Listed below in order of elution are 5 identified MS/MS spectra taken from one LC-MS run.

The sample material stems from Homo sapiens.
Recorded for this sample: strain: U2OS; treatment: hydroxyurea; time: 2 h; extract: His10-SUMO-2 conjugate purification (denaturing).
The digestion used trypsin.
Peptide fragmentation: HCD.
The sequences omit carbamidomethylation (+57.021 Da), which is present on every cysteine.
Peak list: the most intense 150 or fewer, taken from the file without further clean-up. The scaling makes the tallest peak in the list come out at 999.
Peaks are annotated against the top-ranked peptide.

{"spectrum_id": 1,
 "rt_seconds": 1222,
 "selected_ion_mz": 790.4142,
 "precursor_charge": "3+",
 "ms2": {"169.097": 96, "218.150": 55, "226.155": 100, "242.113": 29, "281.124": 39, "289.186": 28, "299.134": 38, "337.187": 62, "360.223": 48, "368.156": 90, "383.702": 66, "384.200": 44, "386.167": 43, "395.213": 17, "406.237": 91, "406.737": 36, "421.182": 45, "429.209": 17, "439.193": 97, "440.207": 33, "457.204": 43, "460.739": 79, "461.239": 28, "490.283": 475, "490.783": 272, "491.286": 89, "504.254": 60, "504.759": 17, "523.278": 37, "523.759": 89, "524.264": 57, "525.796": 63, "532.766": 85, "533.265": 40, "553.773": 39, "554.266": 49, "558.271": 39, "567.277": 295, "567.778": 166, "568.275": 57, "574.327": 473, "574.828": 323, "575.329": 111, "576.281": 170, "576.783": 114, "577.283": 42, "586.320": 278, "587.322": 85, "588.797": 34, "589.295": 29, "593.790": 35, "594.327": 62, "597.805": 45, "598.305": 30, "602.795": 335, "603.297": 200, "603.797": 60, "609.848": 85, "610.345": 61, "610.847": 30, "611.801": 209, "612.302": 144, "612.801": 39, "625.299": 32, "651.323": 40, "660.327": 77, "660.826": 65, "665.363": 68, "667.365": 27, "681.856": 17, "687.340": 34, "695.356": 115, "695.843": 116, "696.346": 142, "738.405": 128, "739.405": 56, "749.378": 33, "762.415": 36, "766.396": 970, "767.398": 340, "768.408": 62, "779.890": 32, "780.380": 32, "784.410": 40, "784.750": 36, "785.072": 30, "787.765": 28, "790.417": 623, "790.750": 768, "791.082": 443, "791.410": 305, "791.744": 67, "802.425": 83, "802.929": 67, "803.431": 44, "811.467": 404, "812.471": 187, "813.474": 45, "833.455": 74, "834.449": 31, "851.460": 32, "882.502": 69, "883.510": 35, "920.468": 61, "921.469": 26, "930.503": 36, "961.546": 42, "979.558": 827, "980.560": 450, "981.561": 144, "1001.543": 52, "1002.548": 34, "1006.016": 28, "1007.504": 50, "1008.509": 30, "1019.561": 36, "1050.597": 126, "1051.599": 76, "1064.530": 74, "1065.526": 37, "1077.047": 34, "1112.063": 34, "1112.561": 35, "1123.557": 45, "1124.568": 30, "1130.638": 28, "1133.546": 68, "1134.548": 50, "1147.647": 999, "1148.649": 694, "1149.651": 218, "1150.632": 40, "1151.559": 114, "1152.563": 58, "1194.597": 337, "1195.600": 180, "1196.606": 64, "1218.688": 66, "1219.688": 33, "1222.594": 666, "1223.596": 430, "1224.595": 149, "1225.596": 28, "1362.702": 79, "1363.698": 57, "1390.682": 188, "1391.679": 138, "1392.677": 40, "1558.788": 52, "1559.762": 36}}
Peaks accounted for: 169.097: internal AP, 218.150: y_2, 226.155: internal PK, 242.113: internal PGS, 289.186: y_3, 299.134: internal PGSG, 337.187: internal APAP, 360.223: y_4, 383.702: b_8++, 386.167: internal PGSGS, 395.213: b_3, 406.237: y_8++, 406.737: y_8++ 13C, 457.204: internal PGSGSA, 460.739: b_10++, 461.239: b_10++ 13C, 490.283: y_10++, 490.783: y_10++ 13C, 491.286: y_10++ 13C2, 504.254: b_11++, 504.759: b_11++ 13C, 523.278: b_5, 523.759: b_12-H2O++, 524.264: b_12-H2O++ 13C, 525.796: y_11++, 532.766: b_12++, 533.265: b_12++ 13C, 567.277: b_13-H2O++, 567.778: b_13-H2O++ 13C, 568.275: b_13-H2O++ 13C2, 574.327: y_12++, 574.828: y_12++ 13C, 575.329: y_12++ 13C2, 576.281: b_13++, 576.783: b_13++ 13C, 577.283: b_13++ 13C2, 586.320: y_6, 587.322: y_6 13C, 594.327: internal PKPEAA, 602.795: b_14-H2O++, 603.297: b_14-H2O++ 13C, 603.797: b_14-H2O++ 13C2, 609.848: y_13++, 610.345: y_13++ 13C, 610.847: y_13++ 13C2, 611.801: b_14++, 612.302: b_14++ 13C, 612.801: b_14++ 13C2, 651.323: b_15-H2O++, 660.327: b_15++, 660.826: b_15++ 13C, 667.365: a_7, 695.356: b_7, 695.843: b_16++, 696.346: b_16++ 13C, 738.405: a_8, 739.405: a_8 13C, 766.396: b_8, 767.398: b_8 13C, 768.408: b_8 13C2, 779.890: b_18++, 784.410: parent-H2O+++, 784.750: parent-H2O+++ 13C, 790.417: parent+++, 790.750: parent+++ 13C, 791.082: parent+++ 13C2, 791.410: parent+++ 13C3, 802.425: y_18++, 802.929: y_18++ 13C, 803.431: y_18++ 13C2, 811.467: y_8, 812.471: y_8 13C, 813.474: y_8 13C2, 882.502: y_9, 883.510: y_9 13C, 920.468: b_10, 921.469: b_10 13C, 961.546: y_10-H2O, 979.558: y_10, 980.560: y_10 13C, 981.561: y_10 13C2, 1007.504: b_11, 1008.509: b_11 13C, 1050.597: y_11, 1051.599: y_11 13C, 1064.530: b_12, 1065.526: b_12 13C, 1112.063: b_25++, 1112.561: b_25++ 13C, 1123.557: a_13, 1124.568: a_13 13C, 1133.546: b_13-H2O, 1134.548: b_13-H2O 13C, 1147.647: y_12, 1148.649: y_12 13C, 1149.651: y_12 13C2, 1151.559: b_13, 1152.563: b_13 13C, 1194.597: a_14, 1195.600: a_14 13C, 1196.606: a_14 13C2, 1218.688: y_13, 1219.688: y_13 13C, 1222.594: b_14, 1223.596: b_14 13C, 1224.595: b_14 13C2, 1225.596: b_14 13C3, 1390.682: b_16, 1391.679: b_16 13C, 1392.677: b_16 13C2, 1558.788: b_18
Ranking:
1. THRGATAAPGSGSAPAPAPKPEAAAK 0.99
Theoretical neutral mass: 2368.2248 Da | Matched intensity: 91% | Cleavages seen: 18 of 25 | From protein: Zinc finger protein 316 (ZNF316, A6NFI3)

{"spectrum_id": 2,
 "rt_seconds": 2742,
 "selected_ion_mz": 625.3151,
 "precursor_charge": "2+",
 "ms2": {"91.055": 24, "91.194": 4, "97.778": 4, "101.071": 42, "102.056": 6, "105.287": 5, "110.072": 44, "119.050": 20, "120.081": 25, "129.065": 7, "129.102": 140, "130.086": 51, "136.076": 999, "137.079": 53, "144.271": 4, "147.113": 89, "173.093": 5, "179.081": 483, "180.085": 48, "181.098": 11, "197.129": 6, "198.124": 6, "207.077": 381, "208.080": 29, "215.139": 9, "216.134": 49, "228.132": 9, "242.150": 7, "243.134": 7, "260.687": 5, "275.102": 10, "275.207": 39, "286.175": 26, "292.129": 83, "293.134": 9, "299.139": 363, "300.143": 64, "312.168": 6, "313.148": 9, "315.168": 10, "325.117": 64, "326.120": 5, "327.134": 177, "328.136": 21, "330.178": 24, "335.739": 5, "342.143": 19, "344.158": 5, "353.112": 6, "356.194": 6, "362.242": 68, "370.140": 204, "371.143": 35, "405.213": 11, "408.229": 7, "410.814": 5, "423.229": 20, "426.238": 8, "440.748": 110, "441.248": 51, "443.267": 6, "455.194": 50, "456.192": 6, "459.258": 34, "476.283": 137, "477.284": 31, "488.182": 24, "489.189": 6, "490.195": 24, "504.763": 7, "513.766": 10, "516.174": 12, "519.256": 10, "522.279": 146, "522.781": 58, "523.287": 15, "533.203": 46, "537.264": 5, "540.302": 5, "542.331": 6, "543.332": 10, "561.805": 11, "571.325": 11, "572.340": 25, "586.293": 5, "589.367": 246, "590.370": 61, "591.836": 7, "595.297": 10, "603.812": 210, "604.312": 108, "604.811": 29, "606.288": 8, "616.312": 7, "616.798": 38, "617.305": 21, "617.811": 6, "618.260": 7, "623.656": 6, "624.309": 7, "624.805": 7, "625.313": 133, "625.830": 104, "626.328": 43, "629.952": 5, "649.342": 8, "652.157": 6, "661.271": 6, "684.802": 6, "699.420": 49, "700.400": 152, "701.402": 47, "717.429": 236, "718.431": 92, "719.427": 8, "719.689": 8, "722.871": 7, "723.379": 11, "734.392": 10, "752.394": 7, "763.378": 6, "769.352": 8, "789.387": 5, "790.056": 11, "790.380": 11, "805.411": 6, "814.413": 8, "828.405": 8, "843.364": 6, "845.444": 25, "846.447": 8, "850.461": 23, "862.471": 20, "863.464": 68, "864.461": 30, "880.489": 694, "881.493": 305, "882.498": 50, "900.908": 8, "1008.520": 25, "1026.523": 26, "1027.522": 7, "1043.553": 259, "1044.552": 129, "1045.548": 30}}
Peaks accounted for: 101.071: immonium Q, 129.102: y_1-H2O, 130.086: y_1-NH3, 136.076: immonium Y, 137.079: immonium Y 13C, 147.113: y_1, 179.081: a_1, 180.085: a_1 13C, 198.124: internal SK-H2O, 207.077: b_1, 208.080: b_1 13C, 216.134: internal SK, 228.132: internal LN, 242.150: internal QL, 275.207: y_2, 292.129: internal YQ, 293.134: internal YQ 13C, 299.139: internal YY-CO, 300.143: internal YY-CO 13C, 312.168: internal NSK-H2O, 315.168: internal LNS, 327.134: internal YY, 328.136: internal YY 13C, 330.178: internal NSK, 342.143: a_2, 356.194: internal QLN, 362.242: y_3, 370.140: b_2, 371.143: b_2 13C, 405.213: internal YQL, 440.748: y_7++, 441.248: y_7++ 13C, 455.194: internal YYQ, 459.258: y_4-NH3, 476.283: y_4, 477.284: y_4 13C, 513.766: y_8-NH3++, 519.256: internal YQLN, 522.279: y_8++, 522.781: y_8++ 13C, 523.287: y_8++ 13C2, 533.203: b_3, 572.340: y_5-NH3, 589.367: y_5, 590.370: y_5 13C, 616.312: parent-H2O++, 616.798: parent-NH3++, 617.305: parent-NH3++ 13C, 617.811: parent-NH3++ 13C2, 625.313: parent++, 699.420: y_6-H2O, 700.400: y_6-NH3, 701.402: y_6-NH3 13C, 717.429: y_6, 718.431: y_6 13C, 862.471: y_7-H2O, 863.464: y_7-NH3, 864.461: y_7-NH3 13C, 880.489: y_7, 881.493: y_7 13C, 882.498: y_7 13C2, 1026.523: y_8-NH3, 1027.522: y_8-NH3 13C, 1043.553: y_8, 1044.552: y_8 13C, 1045.548: y_8 13C2
Ranking:
1. [Carbamyl]-YYYQLNSKK 0.99
Theoretical neutral mass: 1248.6139 Da | Matched intensity: 84% | Cleavages seen: 8 of 8 | From protein: E3 SUMO-protein ligase CBX4 (CBX4, O00257)

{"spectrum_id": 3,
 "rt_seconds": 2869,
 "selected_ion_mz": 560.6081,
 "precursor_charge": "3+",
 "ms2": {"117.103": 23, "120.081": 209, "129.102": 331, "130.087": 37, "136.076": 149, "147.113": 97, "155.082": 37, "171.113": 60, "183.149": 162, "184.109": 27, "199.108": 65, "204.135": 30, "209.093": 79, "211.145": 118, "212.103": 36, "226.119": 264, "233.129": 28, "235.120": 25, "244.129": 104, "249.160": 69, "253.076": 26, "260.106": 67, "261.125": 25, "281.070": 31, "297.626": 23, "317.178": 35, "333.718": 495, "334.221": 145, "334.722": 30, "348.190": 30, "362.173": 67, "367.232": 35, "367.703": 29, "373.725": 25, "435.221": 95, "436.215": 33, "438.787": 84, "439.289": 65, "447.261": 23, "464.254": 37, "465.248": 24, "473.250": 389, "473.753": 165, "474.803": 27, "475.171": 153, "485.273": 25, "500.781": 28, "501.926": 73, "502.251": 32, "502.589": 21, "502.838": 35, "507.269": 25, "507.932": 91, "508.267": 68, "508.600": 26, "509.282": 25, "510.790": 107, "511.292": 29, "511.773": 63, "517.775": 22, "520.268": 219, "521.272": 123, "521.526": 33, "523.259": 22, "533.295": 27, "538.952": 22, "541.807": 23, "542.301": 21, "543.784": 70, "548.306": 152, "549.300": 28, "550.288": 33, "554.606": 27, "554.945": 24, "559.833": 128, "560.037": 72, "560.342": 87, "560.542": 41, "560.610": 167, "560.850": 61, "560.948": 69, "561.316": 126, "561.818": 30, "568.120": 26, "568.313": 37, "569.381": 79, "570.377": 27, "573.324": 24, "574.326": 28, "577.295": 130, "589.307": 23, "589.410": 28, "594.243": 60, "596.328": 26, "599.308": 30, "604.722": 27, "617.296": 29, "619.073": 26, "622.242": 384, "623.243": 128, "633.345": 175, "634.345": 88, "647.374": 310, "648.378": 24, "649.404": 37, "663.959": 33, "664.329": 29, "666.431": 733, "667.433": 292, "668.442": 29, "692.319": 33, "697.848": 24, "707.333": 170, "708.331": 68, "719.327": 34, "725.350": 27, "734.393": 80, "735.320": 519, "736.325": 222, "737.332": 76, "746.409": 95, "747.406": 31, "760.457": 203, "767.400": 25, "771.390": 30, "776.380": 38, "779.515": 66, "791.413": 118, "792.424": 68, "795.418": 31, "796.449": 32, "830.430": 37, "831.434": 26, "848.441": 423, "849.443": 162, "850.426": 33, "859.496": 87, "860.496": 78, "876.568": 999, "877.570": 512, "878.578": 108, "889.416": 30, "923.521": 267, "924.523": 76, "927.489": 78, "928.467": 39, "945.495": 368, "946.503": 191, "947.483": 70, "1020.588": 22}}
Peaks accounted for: 120.081: immonium F, 129.102: y_1-H2O, 130.087: y_1-NH3, 147.113: y_1, 204.135: y_2, 212.103: internal PGG, 317.178: y_5++, 367.703: y_6++, 464.254: y_9-H2O++, 473.250: y_9++, 473.753: y_9++ 13C, 475.171: b_3, 507.932: y_13+++, 508.267: y_13+++ 13C, 508.600: y_13+++ 13C2, 520.268: y_4, 521.272: y_4 13C, 554.606: parent-H2O+++, 554.945: parent-H2O+++ 13C, 560.610: parent+++, 560.948: parent+++ 13C, 577.295: internal CRFL, 594.243: a_4, 622.242: b_4, 623.243: b_4 13C, 633.345: y_5, 634.345: y_5 13C, 707.333: a_5, 708.331: a_5 13C, 734.393: y_6, 735.320: b_5, 736.325: b_5 13C, 737.332: b_5 13C2, 791.413: y_7, 830.430: y_8-H2O, 831.434: y_8-H2O 13C, 848.441: y_8, 849.443: y_8 13C, 889.416: b_7, 927.489: y_9-H2O, 928.467: y_9-NH3, 945.495: y_9, 946.503: y_9 13C
Ranking:
1. [Carbamyl]-DCRFLPGGTLCRGK 0.99
Theoretical neutral mass: 1678.8032 Da | Matched intensity: 40% | Cleavages seen: 11 of 13 | From protein: Disintegrin and metalloproteinase domain-containing protein 9 (ADAM9, Q13443)

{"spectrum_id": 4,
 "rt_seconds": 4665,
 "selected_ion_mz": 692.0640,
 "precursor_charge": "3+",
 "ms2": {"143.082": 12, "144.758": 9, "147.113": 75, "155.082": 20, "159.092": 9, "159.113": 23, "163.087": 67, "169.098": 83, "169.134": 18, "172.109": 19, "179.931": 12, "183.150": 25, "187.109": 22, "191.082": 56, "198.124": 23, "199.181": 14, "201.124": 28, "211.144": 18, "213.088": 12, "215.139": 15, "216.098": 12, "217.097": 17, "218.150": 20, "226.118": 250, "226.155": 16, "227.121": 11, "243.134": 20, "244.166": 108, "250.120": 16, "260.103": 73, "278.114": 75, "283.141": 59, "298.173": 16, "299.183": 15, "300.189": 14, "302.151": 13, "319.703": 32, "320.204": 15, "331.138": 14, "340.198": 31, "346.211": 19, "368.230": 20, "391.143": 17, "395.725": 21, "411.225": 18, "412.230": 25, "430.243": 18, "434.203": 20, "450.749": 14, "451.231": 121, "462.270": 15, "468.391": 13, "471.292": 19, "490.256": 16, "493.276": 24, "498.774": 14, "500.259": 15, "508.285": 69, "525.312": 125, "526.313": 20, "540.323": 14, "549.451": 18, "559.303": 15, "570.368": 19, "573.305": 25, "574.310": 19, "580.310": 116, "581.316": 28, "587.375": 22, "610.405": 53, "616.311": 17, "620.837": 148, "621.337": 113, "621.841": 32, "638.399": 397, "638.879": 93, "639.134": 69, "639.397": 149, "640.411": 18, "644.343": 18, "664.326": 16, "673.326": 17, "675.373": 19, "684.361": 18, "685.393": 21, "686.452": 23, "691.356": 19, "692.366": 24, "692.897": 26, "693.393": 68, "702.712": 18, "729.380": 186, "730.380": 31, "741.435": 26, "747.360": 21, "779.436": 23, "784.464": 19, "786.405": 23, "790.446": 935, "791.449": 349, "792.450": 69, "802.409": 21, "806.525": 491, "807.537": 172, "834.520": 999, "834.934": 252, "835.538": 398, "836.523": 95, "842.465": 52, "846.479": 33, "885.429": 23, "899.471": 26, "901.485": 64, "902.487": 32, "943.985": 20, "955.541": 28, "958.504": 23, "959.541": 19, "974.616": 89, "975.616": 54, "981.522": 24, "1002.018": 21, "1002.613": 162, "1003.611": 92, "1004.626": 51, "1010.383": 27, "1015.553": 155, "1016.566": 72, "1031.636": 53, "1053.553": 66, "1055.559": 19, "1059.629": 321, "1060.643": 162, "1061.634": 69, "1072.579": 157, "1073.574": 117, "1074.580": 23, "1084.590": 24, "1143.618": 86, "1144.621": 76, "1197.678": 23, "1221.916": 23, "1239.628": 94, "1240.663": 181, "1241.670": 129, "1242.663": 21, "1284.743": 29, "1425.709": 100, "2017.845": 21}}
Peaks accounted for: 143.082: internal AA, 147.113: y_1, 155.082: internal GP, 169.098: internal PA, 183.150: internal LP-CO, 198.124: internal PQ-CO, 201.124: y_2-NH3, 211.144: internal LP, 218.150: y_2, 226.118: internal PQ, 227.121: internal PQ 13C, 283.141: internal GPQ, 299.183: internal AAR, 319.703: b_6++, 320.204: b_6++ 13C, 346.211: y_3, 368.230: b_7++, 395.725: y_7++, 412.230: b_4, 434.203: internal SFQA, 450.749: y_8-H2O++, 451.231: internal PAGPQ, 493.276: y_4, 508.285: y_9++, 525.312: b_5, 526.313: b_5 13C, 573.305: internal PLSFQ, 574.310: internal PLSFQ 13C, 580.310: y_5, 581.316: y_5 13C, 610.405: a_6, 620.837: y_12++, 621.337: y_12++ 13C, 621.841: y_12++ 13C2, 638.399: b_6, 639.397: b_6 13C, 644.343: internal PLSFQA, 790.446: y_7, 791.449: y_7 13C, 792.450: y_7 13C2, 806.525: a_8, 834.520: b_8, 901.485: y_8-NH3, 902.487: y_8-NH3 13C, 955.541: b_19-H2O++, 974.616: a_10, 975.616: a_10 13C, 1002.613: b_10, 1003.611: b_10 13C, 1015.553: y_9, 1031.636: a_11, 1055.559: y_10-NH3, 1059.629: b_11, 1072.579: y_10, 1073.574: y_10 13C, 1074.580: y_10 13C2, 1143.618: y_11, 1144.621: y_11 13C, 1240.663: y_12, 1241.670: y_12 13C, 1242.663: y_12 13C2, 1284.743: b_13
Ranking:
1. [Acetyl]-AAARLLPVPAGPQPLSFQAK 0.99
Theoretical neutral mass: 2073.1735 Da | Matched intensity: 66% | Cleavages seen: 14 of 19 | From protein: Zinc finger protein 250 (ZNF250, P15622)

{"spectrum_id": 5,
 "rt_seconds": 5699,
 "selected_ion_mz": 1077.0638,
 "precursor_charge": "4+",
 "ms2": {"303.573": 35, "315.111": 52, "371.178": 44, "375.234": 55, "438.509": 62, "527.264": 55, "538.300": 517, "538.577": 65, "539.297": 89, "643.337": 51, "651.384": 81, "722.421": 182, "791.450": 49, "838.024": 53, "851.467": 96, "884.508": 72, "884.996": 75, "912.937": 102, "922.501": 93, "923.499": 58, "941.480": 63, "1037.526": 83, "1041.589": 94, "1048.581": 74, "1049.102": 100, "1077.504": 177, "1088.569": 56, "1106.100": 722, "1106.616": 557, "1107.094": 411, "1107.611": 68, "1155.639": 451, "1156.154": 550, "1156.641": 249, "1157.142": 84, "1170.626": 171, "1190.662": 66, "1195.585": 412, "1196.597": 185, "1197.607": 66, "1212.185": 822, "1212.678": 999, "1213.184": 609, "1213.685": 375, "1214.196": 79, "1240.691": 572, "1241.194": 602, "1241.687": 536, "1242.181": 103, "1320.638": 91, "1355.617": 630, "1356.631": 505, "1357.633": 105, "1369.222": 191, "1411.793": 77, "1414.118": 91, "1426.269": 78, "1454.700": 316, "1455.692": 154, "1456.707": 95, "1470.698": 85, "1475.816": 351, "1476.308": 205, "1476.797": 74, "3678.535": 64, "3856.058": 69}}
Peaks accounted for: 315.111: internal GPC, 371.178: internal PCL, 375.234: y_3, 538.300: y_4, 651.384: y_5, 722.421: y_6, 791.450: b_14++, 851.467: y_7, 884.508: b_16++, 912.937: y_16++, 922.501: y_8, 923.499: y_8 13C, 1037.526: y_9, 1041.589: b_9, 1048.581: b_19++, 1088.569: y_30+++, 1106.100: b_20++, 1155.639: b_21++, 1195.585: y_11, 1196.597: y_11 13C, 1197.607: y_11 13C2, 1212.185: b_22++, 1212.678: b_22++ 13C, 1213.184: b_22++ 13C2, 1213.685: b_22++ 13C3, 1240.691: b_23++, 1241.194: b_23++ 13C, 1241.687: b_23++ 13C2, 1242.181: b_23++ 13C3, 1355.617: y_12, 1356.631: y_12 13C, 1357.633: y_12 13C2, 1369.222: b_25++, 1454.700: y_13, 1455.692: y_13 13C, 1456.707: y_13 13C2
Ranking:
1. DRIEITSLLPSRSLSVNTLDVLGPCLVCGTDAEAIYVTR selected as M+1 0.90
Theoretical neutral mass: 4303.2192 Da | Matched intensity: 71% | Cleavages seen: 19 of 38 | From protein: Nucleoporin Nup43 (NUP43, Q8NFH3)